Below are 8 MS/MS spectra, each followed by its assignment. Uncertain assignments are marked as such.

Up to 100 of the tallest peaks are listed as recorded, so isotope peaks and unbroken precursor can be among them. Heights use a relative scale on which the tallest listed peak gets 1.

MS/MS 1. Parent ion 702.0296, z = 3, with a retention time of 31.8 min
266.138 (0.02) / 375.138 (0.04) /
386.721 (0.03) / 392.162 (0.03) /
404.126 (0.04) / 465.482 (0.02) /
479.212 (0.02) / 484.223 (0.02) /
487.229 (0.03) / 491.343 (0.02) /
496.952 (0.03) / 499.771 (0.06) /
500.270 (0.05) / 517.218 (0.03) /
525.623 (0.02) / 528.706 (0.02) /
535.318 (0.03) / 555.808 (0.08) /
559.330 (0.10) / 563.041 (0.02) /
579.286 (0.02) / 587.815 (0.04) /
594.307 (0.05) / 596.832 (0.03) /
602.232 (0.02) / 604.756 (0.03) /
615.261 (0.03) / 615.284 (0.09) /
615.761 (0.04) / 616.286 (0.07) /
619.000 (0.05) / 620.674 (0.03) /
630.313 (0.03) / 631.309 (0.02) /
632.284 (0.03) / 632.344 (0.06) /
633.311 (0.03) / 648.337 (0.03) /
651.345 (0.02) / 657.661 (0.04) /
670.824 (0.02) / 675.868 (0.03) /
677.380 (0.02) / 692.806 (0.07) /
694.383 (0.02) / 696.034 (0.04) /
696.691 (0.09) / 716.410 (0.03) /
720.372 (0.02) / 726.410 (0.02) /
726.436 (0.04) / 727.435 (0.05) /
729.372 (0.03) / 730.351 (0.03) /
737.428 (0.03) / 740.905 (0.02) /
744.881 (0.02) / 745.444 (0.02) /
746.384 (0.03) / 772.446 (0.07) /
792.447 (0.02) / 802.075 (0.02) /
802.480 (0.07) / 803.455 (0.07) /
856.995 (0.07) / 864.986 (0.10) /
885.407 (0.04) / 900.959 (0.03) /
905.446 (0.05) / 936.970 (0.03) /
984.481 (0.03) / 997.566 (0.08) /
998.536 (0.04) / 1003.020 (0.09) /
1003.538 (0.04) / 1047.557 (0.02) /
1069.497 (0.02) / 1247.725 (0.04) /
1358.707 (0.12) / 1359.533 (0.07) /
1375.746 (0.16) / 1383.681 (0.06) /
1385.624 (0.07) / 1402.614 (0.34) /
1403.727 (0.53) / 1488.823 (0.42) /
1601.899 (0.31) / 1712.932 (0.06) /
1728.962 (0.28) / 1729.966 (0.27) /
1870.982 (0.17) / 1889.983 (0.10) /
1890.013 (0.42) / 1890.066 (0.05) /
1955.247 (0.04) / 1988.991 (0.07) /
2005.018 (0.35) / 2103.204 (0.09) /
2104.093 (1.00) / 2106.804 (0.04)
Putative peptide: VDC[Carbamidomethyl]QLLQHLH[Carbamidomethyl]SENKLGR (medium)
Assigned peaks:
  375.138 b3
  404.126 internal DC[Carbamidomethyl]Q
  555.808 y9++
  696.034 precursor-H2O+++
  716.410 y6
  729.372 b6
  792.447 y13-H2O++
  803.455 y7
  936.970 b15++
  1003.020 y16++
  1358.707 y11-NH3
  1375.746 y11
  1488.823 y12
  1601.899 y13
  1712.932 y14-NH3
  1889.983 y15
  2005.018 y16
  2104.093 precursor

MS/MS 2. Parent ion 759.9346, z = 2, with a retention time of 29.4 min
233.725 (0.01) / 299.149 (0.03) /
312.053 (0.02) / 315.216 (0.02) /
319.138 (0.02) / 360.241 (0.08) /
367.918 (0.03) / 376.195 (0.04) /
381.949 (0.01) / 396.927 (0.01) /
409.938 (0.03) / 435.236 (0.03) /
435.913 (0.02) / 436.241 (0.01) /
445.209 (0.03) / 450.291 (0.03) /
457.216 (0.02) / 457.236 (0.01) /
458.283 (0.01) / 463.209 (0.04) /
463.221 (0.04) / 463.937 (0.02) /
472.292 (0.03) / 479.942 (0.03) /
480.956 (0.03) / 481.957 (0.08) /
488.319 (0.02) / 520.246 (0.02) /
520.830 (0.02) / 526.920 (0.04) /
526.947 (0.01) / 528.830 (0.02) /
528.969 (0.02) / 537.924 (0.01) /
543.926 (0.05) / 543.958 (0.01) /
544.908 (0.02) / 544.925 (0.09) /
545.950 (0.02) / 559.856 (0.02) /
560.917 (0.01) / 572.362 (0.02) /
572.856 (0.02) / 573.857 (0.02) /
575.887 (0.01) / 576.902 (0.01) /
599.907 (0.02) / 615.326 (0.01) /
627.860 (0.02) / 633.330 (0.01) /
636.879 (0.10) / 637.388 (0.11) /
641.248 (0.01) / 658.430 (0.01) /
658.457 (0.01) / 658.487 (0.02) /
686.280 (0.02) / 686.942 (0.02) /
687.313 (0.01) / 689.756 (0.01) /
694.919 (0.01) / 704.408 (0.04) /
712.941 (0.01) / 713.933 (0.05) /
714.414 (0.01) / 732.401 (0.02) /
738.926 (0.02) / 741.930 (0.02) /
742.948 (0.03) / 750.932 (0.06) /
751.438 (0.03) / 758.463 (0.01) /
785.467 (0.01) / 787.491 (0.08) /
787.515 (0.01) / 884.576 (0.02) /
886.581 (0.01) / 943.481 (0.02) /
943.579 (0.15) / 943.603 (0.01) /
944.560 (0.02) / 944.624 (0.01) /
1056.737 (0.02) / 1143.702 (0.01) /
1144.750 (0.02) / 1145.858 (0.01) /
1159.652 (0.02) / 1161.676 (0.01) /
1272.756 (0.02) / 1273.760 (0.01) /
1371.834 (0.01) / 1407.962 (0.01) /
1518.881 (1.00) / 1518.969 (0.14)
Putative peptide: FVESLGVEK[Carbamidomethyl]IGKR (very low); alternatively FVESLGVE[Carbamidomethyl]KIGKR (very low); alternatively FVESLGVEKIGK[Carbamidomethyl]R (very low)
Localization is not certain.
Assigned peaks under the best match:
  360.241 y3
  376.195 b3
  445.209 b4-H2O
  463.221 b4
  472.292 y8++
  528.830 y9++
  572.362 y10++
  615.326 b6-H2O
  627.860 y11-H2O++
  633.330 b6
  636.879 y11++
  704.408 a7
  732.401 b7
  750.932 precursor-H2O++
  751.438 precursor-H2O++ 13C
  787.491 y6
  943.579 y8
  1143.702 y10
  1159.652 b10
  1272.756 y11
  1273.760 y11 13C
  1371.834 y12
  1518.881 precursor

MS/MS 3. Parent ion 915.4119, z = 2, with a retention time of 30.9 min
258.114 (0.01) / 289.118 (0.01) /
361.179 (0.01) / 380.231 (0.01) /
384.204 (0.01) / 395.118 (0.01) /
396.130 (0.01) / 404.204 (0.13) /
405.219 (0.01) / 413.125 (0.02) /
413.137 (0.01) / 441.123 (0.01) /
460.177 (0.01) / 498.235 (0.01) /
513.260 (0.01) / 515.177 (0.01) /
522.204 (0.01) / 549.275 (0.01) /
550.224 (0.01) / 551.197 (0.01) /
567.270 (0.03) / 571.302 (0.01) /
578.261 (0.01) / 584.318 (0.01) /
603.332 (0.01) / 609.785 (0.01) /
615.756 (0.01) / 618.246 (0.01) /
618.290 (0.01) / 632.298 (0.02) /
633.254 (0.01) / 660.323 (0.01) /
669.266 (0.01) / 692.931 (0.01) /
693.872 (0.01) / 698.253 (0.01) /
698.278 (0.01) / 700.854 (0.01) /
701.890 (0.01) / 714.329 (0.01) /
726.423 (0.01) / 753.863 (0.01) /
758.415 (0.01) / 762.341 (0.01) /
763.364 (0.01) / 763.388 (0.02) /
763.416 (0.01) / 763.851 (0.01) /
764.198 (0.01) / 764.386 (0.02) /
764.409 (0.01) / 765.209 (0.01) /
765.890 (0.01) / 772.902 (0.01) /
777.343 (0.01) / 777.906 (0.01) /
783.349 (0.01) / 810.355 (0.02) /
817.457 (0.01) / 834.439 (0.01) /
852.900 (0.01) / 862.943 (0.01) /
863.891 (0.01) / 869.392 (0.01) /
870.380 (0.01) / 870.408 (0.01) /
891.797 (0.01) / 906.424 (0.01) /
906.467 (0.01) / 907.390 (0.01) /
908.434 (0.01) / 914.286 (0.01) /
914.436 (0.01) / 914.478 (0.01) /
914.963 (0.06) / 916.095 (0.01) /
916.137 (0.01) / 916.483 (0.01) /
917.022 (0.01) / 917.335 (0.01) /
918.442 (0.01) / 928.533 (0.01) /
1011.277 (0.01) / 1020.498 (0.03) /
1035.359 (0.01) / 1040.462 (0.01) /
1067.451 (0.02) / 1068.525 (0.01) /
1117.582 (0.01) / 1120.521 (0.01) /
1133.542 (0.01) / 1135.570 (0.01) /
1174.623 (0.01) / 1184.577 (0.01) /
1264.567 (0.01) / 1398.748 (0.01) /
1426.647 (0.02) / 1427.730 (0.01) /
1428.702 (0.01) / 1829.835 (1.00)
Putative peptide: HC[Carbamidomethyl]DHFLGEAPVYPC[Carbamidomethyl]K (fairly high)
Assigned peaks:
  258.114 internal GEA
  395.118 b3-H2O
  404.204 y3
  413.125 b3
  567.270 y4
  632.298 b11++
  700.854 y12-NH3++
  762.341 b13++
  763.388 y6
  810.355 b6
  834.439 y7
  906.424 precursor-H2O++
  1020.498 y9
  1067.451 b9
  1426.647 b12
  1829.835 precursor

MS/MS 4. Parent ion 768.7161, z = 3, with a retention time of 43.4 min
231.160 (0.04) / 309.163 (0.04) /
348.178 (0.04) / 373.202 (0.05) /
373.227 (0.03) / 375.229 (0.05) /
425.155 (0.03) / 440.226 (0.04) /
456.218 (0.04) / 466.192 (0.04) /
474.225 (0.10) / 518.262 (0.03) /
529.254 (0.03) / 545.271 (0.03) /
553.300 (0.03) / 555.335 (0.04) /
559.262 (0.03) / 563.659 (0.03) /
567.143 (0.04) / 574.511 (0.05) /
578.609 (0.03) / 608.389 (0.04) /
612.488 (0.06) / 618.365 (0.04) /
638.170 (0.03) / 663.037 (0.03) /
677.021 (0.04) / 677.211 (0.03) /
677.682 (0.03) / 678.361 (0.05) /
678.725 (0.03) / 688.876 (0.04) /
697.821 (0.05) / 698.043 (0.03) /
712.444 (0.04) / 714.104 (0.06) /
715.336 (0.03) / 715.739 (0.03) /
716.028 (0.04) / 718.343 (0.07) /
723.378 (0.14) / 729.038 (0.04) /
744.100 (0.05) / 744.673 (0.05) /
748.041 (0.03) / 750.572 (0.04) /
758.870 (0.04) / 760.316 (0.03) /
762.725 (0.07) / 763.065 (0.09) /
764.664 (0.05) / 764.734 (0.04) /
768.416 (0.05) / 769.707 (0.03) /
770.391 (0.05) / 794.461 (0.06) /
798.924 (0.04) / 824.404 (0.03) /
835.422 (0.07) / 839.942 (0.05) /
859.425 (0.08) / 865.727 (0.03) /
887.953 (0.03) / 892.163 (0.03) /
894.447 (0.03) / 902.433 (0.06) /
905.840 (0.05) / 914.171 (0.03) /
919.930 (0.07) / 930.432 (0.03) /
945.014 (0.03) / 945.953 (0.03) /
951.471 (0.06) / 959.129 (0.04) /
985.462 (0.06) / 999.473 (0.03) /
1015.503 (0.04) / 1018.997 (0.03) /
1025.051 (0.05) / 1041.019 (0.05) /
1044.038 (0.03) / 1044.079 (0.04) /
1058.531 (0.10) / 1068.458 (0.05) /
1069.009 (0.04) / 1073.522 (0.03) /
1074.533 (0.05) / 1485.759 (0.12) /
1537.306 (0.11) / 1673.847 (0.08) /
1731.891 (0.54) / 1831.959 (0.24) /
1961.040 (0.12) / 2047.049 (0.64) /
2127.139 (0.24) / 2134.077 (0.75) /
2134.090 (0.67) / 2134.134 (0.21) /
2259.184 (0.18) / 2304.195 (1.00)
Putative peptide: unassigned

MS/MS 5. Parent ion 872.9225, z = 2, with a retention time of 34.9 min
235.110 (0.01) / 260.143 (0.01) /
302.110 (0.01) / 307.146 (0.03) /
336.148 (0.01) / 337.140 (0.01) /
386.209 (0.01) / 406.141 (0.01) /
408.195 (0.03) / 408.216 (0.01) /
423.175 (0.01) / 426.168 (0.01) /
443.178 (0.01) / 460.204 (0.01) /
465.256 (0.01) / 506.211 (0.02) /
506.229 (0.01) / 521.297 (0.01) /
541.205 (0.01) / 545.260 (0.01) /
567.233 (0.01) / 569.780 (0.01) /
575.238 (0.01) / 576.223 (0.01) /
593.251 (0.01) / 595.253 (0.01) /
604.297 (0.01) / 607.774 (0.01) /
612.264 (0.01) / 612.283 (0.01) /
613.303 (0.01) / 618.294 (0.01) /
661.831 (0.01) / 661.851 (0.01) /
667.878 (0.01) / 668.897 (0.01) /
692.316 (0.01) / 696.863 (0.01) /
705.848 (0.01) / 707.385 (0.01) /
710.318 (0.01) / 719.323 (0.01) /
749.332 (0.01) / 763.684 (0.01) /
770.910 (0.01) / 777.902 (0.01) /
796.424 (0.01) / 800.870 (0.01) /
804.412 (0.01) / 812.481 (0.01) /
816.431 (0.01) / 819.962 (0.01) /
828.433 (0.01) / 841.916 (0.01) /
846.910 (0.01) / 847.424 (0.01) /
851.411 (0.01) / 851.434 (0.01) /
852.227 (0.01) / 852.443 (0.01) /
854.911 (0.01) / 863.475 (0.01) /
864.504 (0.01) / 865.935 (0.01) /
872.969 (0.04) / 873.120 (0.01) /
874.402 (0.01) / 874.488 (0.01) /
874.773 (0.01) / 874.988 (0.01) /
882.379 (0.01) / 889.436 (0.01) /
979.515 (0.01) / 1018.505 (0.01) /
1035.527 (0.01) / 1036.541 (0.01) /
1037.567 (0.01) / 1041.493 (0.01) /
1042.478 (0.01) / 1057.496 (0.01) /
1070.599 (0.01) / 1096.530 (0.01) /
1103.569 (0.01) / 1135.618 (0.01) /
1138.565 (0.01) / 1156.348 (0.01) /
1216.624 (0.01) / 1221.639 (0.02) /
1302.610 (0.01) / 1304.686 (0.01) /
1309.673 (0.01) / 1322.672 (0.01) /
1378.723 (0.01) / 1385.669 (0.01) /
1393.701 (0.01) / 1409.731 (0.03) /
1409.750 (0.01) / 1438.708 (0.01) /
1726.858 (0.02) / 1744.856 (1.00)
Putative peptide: [Carbamidomethyl]-FMSTSVGDRVSITC[Carbamidomethyl]K (very low)
Assigned peaks:
  307.146 y2
  408.195 y3
  423.175 b3
  506.211 b4-H2O
  593.251 b5-H2O
  661.851 y12++
  692.316 b6-H2O
  696.863 y13-NH3++
  707.385 y6
  710.318 b6
  749.332 b7-H2O
  863.475 y7
  882.379 b8
  1018.505 y9-NH3
  1035.527 y9
  1221.639 y11
  1304.686 y12-H2O
  1322.672 y12
  1409.731 y13
  1438.708 b13
  1744.856 precursor

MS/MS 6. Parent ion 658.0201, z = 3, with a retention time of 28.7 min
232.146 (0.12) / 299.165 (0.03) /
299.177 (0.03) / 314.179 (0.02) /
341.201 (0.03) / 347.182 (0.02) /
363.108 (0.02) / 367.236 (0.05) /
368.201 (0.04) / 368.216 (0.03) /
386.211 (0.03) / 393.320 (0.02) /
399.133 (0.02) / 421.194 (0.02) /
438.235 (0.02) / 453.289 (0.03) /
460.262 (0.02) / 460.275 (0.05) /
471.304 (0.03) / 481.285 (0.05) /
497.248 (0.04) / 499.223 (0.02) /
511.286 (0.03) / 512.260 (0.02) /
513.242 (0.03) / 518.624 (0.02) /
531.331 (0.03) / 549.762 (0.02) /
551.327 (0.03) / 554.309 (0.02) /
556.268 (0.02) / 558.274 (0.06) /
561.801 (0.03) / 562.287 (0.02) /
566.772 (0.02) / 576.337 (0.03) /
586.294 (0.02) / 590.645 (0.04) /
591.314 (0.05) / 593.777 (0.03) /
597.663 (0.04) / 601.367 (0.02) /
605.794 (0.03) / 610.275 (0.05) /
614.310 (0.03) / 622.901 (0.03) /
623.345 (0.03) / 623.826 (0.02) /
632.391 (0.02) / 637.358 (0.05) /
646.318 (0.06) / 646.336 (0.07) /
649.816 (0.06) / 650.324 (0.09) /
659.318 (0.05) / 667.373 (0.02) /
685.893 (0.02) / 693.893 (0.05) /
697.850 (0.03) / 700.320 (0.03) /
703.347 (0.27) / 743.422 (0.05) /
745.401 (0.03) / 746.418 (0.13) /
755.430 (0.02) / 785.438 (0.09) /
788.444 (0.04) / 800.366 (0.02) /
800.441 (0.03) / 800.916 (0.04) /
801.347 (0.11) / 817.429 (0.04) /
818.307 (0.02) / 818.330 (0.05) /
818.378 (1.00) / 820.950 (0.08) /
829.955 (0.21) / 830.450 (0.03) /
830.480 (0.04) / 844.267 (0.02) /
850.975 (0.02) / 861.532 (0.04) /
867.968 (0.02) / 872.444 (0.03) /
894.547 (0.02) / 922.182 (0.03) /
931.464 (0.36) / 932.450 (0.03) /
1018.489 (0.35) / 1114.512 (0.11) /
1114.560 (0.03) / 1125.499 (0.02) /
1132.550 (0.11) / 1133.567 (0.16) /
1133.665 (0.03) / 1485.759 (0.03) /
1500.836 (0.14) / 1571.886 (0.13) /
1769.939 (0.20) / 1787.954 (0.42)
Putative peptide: ALESANLGGDK[Carbamidomethyl]LNTIDKR (very low); alternatively ALESANLGGD[Carbamidomethyl]KLNTIDKR (very low)
Localization is not certain.
Assigned peaks under the best match:
  299.177 internal ANL
  314.179 b3
  386.211 internal SANL
  531.331 y4
  586.294 b6
  632.391 y5
  637.358 y11++
  693.893 y12++
  746.418 y6
  820.950 y15-H2O++
  829.955 y15++
  830.450 y15++ 13C
  1500.836 y13
  1571.886 y14
  1769.939 y16-H2O
  1787.954 y16

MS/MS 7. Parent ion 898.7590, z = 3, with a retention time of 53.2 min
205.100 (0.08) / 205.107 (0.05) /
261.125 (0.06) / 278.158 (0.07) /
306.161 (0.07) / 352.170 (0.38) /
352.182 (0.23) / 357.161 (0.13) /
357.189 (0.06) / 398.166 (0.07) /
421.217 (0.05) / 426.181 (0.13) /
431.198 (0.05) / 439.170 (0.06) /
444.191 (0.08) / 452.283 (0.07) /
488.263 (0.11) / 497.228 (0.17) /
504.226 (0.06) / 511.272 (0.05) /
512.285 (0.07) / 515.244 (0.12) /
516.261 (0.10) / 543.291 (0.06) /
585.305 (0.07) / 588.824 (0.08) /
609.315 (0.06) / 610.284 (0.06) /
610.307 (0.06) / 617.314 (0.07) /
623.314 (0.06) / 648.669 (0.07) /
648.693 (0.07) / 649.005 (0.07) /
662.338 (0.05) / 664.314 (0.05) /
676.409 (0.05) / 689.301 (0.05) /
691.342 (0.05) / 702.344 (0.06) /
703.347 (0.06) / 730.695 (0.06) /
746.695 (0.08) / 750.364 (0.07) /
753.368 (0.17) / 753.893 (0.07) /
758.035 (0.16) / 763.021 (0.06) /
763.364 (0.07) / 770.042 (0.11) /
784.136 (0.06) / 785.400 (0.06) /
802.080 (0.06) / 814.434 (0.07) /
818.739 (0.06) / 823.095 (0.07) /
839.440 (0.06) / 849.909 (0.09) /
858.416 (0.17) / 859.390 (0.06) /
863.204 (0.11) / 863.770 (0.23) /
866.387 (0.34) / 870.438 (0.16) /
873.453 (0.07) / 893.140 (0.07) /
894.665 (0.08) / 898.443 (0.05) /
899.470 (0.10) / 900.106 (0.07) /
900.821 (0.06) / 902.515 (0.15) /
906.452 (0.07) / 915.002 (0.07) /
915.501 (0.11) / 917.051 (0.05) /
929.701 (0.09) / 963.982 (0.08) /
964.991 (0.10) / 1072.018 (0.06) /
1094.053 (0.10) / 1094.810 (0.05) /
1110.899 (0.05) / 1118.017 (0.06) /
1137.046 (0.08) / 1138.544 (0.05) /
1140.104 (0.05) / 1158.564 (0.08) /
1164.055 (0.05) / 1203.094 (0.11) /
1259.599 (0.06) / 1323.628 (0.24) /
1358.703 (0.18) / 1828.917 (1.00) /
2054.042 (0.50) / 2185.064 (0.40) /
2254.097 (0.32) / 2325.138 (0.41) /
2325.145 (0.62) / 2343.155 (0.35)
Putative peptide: IAATMENAQKGEIM[Oxidation]PNIPQMSAFW (low); alternatively IAATM[Oxidation]ENAQKGEIMPNIPQMSAFW (very low)
Localization is not certain.
Assigned peaks under the best match:
  205.100 y1
  352.170 y2
  357.161 internal PQM
  488.263 b5
  617.314 b6
  849.909 b16-NH3++
  858.416 b16++
  866.387 y7
  906.452 b17-NH3++
  1828.917 b17
  2054.042 b19
  2185.064 b20
  2254.097 b21-H2O
  2325.138 b22-H2O
  2343.155 b22

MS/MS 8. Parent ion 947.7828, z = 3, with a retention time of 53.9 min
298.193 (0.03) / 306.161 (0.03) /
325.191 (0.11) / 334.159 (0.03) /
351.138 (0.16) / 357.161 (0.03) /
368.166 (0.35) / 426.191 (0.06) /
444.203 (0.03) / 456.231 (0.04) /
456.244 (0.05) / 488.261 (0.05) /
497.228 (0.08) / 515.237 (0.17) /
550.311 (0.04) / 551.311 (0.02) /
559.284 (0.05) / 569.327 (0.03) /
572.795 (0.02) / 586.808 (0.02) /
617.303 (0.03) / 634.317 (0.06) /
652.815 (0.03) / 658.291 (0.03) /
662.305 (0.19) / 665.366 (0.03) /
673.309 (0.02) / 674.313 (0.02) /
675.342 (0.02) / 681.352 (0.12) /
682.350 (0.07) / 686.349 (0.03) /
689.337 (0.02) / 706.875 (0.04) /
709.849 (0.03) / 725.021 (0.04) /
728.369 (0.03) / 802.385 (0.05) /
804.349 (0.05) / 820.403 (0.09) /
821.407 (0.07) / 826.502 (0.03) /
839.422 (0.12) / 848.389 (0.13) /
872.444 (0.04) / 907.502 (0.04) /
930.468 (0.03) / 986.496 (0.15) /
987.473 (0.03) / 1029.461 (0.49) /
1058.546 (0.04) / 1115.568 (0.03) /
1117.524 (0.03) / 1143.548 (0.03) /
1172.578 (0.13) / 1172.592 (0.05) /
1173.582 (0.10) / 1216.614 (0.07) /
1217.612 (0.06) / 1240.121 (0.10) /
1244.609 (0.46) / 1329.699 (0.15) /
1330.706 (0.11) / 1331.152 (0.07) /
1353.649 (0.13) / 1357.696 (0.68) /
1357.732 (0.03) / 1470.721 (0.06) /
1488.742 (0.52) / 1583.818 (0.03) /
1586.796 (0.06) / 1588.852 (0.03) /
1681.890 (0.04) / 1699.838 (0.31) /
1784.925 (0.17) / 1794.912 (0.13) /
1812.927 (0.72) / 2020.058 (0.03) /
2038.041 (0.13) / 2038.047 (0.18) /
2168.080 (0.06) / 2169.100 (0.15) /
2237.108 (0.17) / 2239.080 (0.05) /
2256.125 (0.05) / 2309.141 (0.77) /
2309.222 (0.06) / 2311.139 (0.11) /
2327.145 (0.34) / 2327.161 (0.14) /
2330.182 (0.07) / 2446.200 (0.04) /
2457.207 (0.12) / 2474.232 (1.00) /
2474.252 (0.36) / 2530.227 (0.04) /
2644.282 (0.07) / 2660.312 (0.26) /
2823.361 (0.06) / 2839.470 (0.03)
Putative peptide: IAATMENAQKGEIMPNIPQMSAFWY (high)
Assigned peaks:
  325.191 internal PNI
  334.159 internal FW
  368.166 y2
  456.231 internal IMPN
  488.261 b5
  497.228 y3-H2O
  515.237 y3
  617.303 b6
  662.305 internal PQMSAF
  673.309 y5
  681.352 internal PNIPQM
  682.350 internal PNIPQM 13C
  802.385 b8
  804.349 y6
  1029.461 y8
  1058.546 b10
  1115.568 b11
  1216.614 a12
  1217.612 a12 13C
  1244.609 b12
  1329.699 a13
  1330.706 a13 13C
  1353.649 y11
  1357.696 b13
  1470.721 b14-H2O
  1488.742 b14
  1699.838 b16
  1784.925 a17
  1794.912 b17-H2O
  1812.927 b17
  2038.041 b19
  2169.100 b20
  2239.080 b21-NH3
  2256.125 b21
  2309.141 b22-H2O
  2327.145 b22
  2457.207 b23-NH3
  2474.232 b23
  2660.312 b24

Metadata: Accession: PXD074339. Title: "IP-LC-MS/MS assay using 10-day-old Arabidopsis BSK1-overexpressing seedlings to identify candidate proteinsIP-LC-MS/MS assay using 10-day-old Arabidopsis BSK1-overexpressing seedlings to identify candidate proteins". Sample species: Arabidopsis thaliana. Conditions of this sample: material: seedlings; time: 10 days; extract: anti-GFP immunoprecipitation. For digestion, trypsin was used. The mass spectrometer used was timsTOF Pro, with CID as the fragmentation method.